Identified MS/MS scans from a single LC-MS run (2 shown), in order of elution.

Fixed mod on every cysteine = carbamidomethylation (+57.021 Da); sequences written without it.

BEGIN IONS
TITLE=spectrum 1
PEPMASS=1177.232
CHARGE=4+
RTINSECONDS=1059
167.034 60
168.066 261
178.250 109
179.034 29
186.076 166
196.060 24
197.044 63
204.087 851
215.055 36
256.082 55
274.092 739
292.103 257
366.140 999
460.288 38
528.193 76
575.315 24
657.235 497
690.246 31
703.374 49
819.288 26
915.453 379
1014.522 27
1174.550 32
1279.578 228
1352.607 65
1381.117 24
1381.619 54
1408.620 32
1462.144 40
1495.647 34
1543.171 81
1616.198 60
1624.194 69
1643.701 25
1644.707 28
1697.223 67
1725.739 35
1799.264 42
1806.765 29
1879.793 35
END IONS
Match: GLTFQQN(HexNAc4Hex5Fuc1NeuAc2)ASSM(ox)CVPDQDTAIR (prob. 0.90)
Matched intensity: 87%
Labelled peaks: {"y4": 460.288, "y5": 575.315, "y6": 703.374, "y8": 915.453, "y9": 1014.522, "y10": 1174.550, "y12": 1408.620, "y13": 1495.647, "oxonium HexNAc-2H2O": 168.066, "oxonium HexNAc-H2O": 186.076, "oxonium HexNAc": 204.087, "oxonium NeuAc-H2O": 274.092, "oxonium NeuAc": 292.103, "oxonium HexHexNAc": 366.140, "oxonium Hex2HexNAc": 528.193, "oxonium HexHexNAcNeuAc": 657.235, "Y1^2": 1279.578, "Y1+Fuc^2": 1352.607, "Y2^2": 1381.117, "Y3^2": 1462.144, "Y4^2": 1543.171, "Y5^2": 1624.194, "Y2^2+i": 1381.619}

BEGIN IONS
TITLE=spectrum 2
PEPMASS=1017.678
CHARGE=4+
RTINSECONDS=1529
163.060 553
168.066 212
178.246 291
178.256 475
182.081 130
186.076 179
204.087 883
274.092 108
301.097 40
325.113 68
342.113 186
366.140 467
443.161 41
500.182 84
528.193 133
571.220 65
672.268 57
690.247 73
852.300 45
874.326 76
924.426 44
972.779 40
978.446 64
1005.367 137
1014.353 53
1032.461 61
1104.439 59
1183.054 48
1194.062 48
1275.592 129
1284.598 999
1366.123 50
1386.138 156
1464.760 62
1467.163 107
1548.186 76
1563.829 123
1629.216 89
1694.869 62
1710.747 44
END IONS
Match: STGKPTLYNVSLVMSDTAGTCY plus an N-glycan near 1703 Da; its composition is open (prob. 0.90)
Labelled peaks: {"y1": 182.081, "y2": 342.113, "y3": 443.161, "y4": 500.182, "y5": 571.220, "y6": 672.268, "y8": 874.326, "y9": 1005.367, "y10": 1104.439, "oxonium HexNAc-2H2O": 168.066, "oxonium HexNAc-H2O": 186.076, "oxonium HexNAc": 204.087, "oxonium HexHexNAc": 366.140, "oxonium Hex2HexNAc": 528.193, "Y2^3": 924.426, "Y3^3": 978.446, "Y4^3": 1032.461, "Y0^2": 1183.054, "Y1^2": 1284.598, "Y2^2": 1386.138, "Y3^2": 1467.163, "Y4^2": 1548.186, "Y5^2": 1629.216}

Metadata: Origin (species): Homo sapiens. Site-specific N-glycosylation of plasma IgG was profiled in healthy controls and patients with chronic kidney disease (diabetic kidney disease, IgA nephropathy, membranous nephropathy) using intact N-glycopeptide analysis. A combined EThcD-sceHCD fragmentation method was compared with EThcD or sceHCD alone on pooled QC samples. Protease for the digest: trypsin. For these measurements the instrument was Orbitrap Fusion Lumos and fragmentation was done by HCD.